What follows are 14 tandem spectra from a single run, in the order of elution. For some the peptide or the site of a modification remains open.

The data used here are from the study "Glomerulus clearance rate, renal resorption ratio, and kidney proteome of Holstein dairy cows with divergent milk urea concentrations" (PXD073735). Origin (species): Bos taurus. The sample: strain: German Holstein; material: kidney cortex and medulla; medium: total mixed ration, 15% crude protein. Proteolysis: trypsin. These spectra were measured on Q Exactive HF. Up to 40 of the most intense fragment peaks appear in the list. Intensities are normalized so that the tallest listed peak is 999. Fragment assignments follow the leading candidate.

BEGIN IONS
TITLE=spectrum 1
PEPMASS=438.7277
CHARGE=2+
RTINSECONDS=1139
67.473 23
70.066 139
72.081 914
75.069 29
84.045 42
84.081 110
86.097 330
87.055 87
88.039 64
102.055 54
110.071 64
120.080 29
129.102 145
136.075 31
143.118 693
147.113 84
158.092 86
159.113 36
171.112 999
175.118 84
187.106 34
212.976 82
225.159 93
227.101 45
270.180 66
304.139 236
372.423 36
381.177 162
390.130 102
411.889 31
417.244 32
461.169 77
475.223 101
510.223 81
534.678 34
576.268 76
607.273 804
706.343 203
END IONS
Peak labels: 147.113 -> y_1 +K; 381.177 -> y_3 +M[Dioxidation]A; 510.223 -> y_4 +E; 607.273 -> y_5 +P; 304.139 -> y_5++; 706.343 -> y_6 +V; 171.112 -> b_2 +AV; 270.180 -> b_3 +V; 129.102 -> y_1-H2O; 143.118 -> a_2; 227.101 -> int(PE); 390.130 -> int(PEM[Dioxidation]); 461.169 -> int(PEM[Dioxidation]A); 70.066 -> imm(P); 72.081 -> imm(V); 84.045 -> imm(E-H2O); 84.081 -> imm(K-NH3); 102.055 -> imm(E)
Rank 1: AVVPEM[Dioxidation]AK, strong
Mods: dioxidation on M6 | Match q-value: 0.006

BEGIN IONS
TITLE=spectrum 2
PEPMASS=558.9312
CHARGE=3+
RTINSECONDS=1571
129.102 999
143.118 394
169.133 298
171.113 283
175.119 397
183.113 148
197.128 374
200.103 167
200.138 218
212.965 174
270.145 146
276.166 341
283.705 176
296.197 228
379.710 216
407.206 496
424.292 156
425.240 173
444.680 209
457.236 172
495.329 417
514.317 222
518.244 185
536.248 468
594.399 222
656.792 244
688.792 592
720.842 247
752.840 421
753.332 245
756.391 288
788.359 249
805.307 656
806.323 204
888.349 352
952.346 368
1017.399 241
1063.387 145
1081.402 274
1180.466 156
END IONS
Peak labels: 175.119 -> y_1 +R; 276.166 -> y_2 +T; 407.206 -> y_3 +M; 536.248 -> y_4 +E; 805.307 -> y_7 +D[Dehydrated]GD; 952.346 -> y_8 +M[Oxidation]; 1180.466 -> y_10 +VE; 688.792 -> y_12++ +PV; 752.840 -> y_13++ +K; 788.359 -> y_14++ +A; 171.113 -> b_2 +VA; 495.329 -> b_5 +KPV; 594.399 -> b_6 +V; 518.244 -> y_4-H2O; 888.349 -> y_8-CH4SO; 1017.399 -> y_9-CH4SO; 1063.387 -> y_9-H2O; 656.792 -> y_12-CH4SO++; 720.842 -> y_13-CH4SO++; 143.118 -> a_2; 169.133 -> int(PV-CO); 197.128 -> int(PV); 200.138 -> int(AK); 296.197 -> int(PVV); 424.292 -> int(KPVV); 425.240 -> int(PVVE)
Rank 1: VAKPVVEM[Oxidation]D[Dehydrated]GDEMTR, weak or VAKPVVEM[Oxidation]DGD[Dehydrated]EMTR, weak
The fragments leave the site open.

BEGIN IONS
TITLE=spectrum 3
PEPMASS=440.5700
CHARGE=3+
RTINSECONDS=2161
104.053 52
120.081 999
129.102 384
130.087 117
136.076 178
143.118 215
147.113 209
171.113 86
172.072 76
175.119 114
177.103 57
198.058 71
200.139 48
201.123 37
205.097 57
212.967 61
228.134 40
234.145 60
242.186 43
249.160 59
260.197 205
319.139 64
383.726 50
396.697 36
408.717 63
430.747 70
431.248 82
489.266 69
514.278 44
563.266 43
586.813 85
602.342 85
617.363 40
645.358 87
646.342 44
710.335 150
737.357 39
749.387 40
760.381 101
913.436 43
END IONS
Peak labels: 147.113 -> y_1 +K; 260.197 -> y_2 +I; 489.266 -> y_4 +ND; 645.358 -> y_6 +GV; 760.381 -> y_7 +N[Deamidated]; 586.813 -> y_11++; 205.097 -> b_2 +FG; 319.139 -> b_3 +N; 129.102 -> y_1-H2O; 130.087 -> y_1-NH3; 242.186 -> y_2-H2O; 177.103 -> a_2; 172.072 -> int(GN); 200.139 -> int(NL-CO); 228.134 -> int(NL); 120.081 -> imm(F)
Rank 1: FGNLKN[Deamidated]GVNDIK, strong
Mods: deamidation on N6 | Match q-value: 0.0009

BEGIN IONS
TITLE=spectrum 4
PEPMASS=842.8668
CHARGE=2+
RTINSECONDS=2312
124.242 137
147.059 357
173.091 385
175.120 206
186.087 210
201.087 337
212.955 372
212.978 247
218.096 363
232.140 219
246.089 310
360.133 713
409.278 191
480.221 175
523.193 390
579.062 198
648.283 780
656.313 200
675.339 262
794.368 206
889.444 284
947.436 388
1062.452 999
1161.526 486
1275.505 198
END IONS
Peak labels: 175.120 -> y_1 +R; 232.140 -> y_2 +G; 947.436 -> y_9; 1062.452 -> y_10 +N[Deamidated]; 1161.526 -> y_11 +V; 246.089 -> b_2 +C[Propionamide]A; 360.133 -> b_3 +N; 523.193 -> b_4 +Y; 147.059 -> a_1; 218.096 -> a_2; 186.087 -> int(AN)
Rank 1: C[Propionamide]ANYVN[Deamidated]GNMENAVGR picked at isotope +1, moderate

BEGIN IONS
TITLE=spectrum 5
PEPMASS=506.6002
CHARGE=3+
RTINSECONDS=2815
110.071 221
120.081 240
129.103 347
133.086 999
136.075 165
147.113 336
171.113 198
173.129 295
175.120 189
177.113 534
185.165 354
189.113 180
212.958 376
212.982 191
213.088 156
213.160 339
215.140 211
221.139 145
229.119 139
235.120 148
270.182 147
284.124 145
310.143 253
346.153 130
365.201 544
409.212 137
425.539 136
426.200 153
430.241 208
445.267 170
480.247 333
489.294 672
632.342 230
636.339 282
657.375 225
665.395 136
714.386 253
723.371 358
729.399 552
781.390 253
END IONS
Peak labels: 147.113 -> y_1 +K; 310.143 -> y_2 +M[Dioxidation]; 409.212 -> y_3 +V; 480.247 -> y_4 +A; 636.339 -> y_6 +GV; 723.371 -> y_7 +S; 213.160 -> b_2 +VL; 129.103 -> y_1-H2O; 185.165 -> a_2; 270.182 -> int(VAV); 284.124 -> int(PDA)
Rank 1: VLVEPDAASGVAVM[Dioxidation]K, strong
Mods: dioxidation on M14 | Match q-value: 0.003

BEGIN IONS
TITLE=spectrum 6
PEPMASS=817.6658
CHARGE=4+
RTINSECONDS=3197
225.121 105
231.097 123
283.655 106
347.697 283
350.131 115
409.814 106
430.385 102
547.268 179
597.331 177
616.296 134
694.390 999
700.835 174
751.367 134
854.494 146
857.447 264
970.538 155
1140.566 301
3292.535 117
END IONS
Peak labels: 597.331 -> y_5; 694.390 -> y_6 +P; 347.697 -> y_6++; 857.447 -> y_7 +Y; 970.538 -> y_8 +I; 1140.566 -> b_22-NH3++; 231.097 -> int(TE)
Rank 1: QPTEEEASSKEDSTPSKPVVGIIYPPPEVR picked at isotope +1, weak

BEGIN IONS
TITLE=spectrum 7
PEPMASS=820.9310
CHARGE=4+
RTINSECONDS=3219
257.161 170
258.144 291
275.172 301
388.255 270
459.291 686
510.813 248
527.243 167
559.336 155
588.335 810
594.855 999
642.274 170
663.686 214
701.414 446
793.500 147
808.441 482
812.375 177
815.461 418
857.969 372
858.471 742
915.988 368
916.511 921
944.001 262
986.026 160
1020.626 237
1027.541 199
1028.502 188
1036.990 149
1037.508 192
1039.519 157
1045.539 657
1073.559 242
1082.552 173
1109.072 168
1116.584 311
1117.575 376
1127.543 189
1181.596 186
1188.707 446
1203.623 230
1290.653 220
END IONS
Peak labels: 588.335 -> y_5; 701.414 -> y_6 +L; 857.969 -> y_15++; 258.144 -> b_3 +LGS; 808.441 -> b_7; 1127.543 -> b_10 +FGD; 1290.653 -> b_24++; 858.471 -> y_15++ 13C
Rank 1: LGSQKFFFGDAPASLDAFVFSYLALLQQ[Deamidated]AK, very weak or LGSQKFFFGDAPASLDAFVFSYLALLQ[Deamidated]QAK, very weak
The fragments leave the site open.

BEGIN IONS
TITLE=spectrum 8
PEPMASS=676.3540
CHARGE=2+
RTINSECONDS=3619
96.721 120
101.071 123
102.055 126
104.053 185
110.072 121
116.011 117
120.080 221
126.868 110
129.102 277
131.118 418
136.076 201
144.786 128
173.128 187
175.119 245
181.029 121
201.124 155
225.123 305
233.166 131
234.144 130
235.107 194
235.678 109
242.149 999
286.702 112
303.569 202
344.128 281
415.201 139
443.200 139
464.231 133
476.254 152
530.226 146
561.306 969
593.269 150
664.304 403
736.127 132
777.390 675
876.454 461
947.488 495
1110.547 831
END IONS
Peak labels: 175.119 -> y_1 +R; 464.231 -> y_3 +AW[Dioxidation]; 593.269 -> y_4 +E; 664.304 -> y_5 +A; 777.390 -> y_6 +I; 876.454 -> y_7 +V; 947.488 -> y_8 +A; 1110.547 -> y_9 +Y; 242.149 -> b_2 +LQ; 476.254 -> b_4 +YA; 225.123 -> b_2-NH3; 235.107 -> int(YA); 101.071 -> imm(Q); 102.055 -> imm(E); 136.076 -> imm(Y)
Rank 1: LQYAVIAEAW[Dioxidation]R, strong
Mods: dioxidation on W10 | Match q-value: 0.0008

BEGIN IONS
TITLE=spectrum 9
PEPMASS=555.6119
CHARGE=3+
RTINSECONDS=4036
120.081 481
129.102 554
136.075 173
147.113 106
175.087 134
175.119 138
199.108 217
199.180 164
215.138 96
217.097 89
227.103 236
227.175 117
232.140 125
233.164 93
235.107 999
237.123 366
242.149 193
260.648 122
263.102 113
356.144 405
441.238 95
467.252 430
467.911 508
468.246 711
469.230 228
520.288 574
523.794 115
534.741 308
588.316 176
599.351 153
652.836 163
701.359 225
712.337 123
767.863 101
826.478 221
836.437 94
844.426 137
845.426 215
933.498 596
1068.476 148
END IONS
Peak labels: 175.119 -> y_1 +R; 520.288 -> y_4 +PFT; 260.648 -> y_4++; 836.437 -> y_7 +GMK; 933.498 -> y_8 +P; 467.252 -> y_8++; 523.794 -> y_9++ +L; 588.316 -> y_10++ +E; 652.836 -> y_11++ +E; 701.359 -> y_12++ +P; 467.911 -> y_12+++; 263.102 -> b_2 +DF; 235.107 -> a_2; 199.108 -> int(PE-CO); 227.103 -> int(PE); 356.144 -> int(PEE); 469.230 -> int(PEEL); 120.081 -> imm(F); 468.246 -> y_12+++ 13C
Rank 1: DFPEELPGMKPFTR picked at isotope +1, very strong
Mods: none | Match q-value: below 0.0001

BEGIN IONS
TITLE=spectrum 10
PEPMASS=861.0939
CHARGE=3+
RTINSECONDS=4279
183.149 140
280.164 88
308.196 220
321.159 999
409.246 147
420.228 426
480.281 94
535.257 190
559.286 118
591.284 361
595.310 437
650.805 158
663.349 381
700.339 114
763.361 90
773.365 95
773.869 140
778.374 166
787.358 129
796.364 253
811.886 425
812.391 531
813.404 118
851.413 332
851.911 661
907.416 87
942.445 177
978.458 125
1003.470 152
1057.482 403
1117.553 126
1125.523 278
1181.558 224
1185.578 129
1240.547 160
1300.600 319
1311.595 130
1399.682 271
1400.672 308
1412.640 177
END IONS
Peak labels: no ion series assigned
Rank 1: no reliable match

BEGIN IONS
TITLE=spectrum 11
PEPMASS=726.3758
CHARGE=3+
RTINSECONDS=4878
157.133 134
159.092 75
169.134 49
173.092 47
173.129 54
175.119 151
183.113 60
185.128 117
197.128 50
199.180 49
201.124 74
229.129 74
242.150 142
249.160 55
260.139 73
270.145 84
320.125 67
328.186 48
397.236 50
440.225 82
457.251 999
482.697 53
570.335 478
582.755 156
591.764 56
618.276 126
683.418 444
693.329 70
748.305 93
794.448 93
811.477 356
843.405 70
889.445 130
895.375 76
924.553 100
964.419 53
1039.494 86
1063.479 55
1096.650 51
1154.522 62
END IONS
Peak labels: 175.119 -> y_1 +R; 457.251 -> y_4 +PAN; 229.129 -> y_4++; 570.335 -> y_5 +L; 683.418 -> y_6 +L; 811.477 -> y_7 +Q; 924.553 -> y_8 +L; 1096.650 -> y_10 +TA; 320.125 -> b_2 +TW[Dioxidation]; 748.305 -> b_5 +WNQ; 895.375 -> b_6 +F; 440.225 -> y_4-NH3; 794.448 -> y_7-NH3; 157.133 -> int(AL-CO); 173.092 -> int(TA); 173.129 -> int(VT-CO); 183.113 -> int(VT-H2O); 185.128 -> int(AL); 201.124 -> int(VT); 242.150 -> int(LQ); 159.092 -> imm(W)
Rank 1: TW[Dioxidation]WNQFSVTALQLLPANR, strong
Mods: dioxidation on W2 | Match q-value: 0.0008

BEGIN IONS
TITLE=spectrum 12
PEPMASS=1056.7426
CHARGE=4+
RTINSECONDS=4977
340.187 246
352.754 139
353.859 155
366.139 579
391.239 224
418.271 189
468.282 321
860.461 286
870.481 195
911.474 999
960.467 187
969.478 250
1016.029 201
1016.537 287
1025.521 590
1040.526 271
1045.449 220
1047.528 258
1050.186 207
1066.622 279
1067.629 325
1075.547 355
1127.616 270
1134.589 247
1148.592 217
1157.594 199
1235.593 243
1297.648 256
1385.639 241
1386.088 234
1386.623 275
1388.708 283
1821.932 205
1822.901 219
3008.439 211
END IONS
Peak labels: 391.239 -> y_3 +MLK; 1047.528 -> y_9; 1297.648 -> y_11 +HL; 1821.932 -> y_16; 911.474 -> y_16++; 1025.521 -> y_18++ +LD; 1148.592 -> y_20++ +M[Oxidation]V; 1385.639 -> y_24++; 1040.526 -> b_11; 960.467 -> y_17-NH3++; 1016.537 -> y_18-H2O++; 468.282 -> b_5-H2O
Rank 1: LGTITPDGADVYSYDEDDM[Oxidation]VLDPNLAEHLSHFGIDMLK picked at isotope +1, weak

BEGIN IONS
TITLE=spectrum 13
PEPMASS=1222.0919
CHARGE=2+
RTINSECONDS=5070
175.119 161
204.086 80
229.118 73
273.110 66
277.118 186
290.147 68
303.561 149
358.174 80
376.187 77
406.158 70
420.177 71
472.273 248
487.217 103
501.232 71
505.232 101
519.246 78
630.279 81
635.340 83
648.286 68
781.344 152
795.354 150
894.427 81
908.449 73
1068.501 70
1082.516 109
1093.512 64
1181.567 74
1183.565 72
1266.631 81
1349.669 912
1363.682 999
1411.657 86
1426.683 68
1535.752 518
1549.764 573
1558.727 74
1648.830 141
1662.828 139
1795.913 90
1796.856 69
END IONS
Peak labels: 175.119 -> y_1 +R; 290.147 -> y_2 +D; 1068.501 -> y_9; 1181.567 -> y_10 +I; 1349.669 -> y_12 +PA; 1535.752 -> y_13 +W; 1648.830 -> y_14 +I; 1795.913 -> y_15 +F; 277.118 -> b_2 +EF; 376.187 -> b_3 +V; 519.246 -> b_4 +E[Methyl]; 648.286 -> b_5 +E; 795.354 -> b_6 +F; 908.449 -> b_7 +I; 358.174 -> b_3-H2O; 501.232 -> b_4-H2O; 630.279 -> b_5-H2O; 273.110 -> int(E[Methyl]E); 420.177 -> int(E[Methyl]EF)
Rank 1: EFVE[Methyl]EFIWPAIQSSALYEDR, weak or EFVEE[Methyl]FIWPAIQSSALYEDR, weak
The fragments leave the site open.

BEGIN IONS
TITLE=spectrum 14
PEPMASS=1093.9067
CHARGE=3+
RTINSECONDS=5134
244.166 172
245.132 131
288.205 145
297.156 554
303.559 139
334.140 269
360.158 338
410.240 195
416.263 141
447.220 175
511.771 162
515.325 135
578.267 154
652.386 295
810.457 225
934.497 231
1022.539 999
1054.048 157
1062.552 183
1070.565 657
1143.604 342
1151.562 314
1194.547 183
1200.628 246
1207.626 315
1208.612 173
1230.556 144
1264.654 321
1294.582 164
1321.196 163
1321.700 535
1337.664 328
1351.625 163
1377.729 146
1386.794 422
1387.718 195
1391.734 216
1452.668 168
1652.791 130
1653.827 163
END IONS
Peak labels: 1070.565 -> y_9; 1207.626 -> y_10 +H; 1391.734 -> y_12 +AL; 1264.654 -> y_22++; 1321.196 -> y_23++ +L; 1377.729 -> y_24++ +L; 297.156 -> int(PAQ); 410.240 -> int(LPAQ); 1321.700 -> y_23++ 13C
Rank 1: DLPAQLLELYQQGFSLAALHPFVQPTPER picked at isotope +1, weak or DLPAQ[Deamidated]LLELYQQGFSLAALHPFVQPTPER, very weak or DLPAQLLELYQ[Deamidated]QGFSLAALHPFVQPTPER, very weak or DLPAQLLELYQQ[Deamidated]GFSLAALHPFVQPTPER, very weak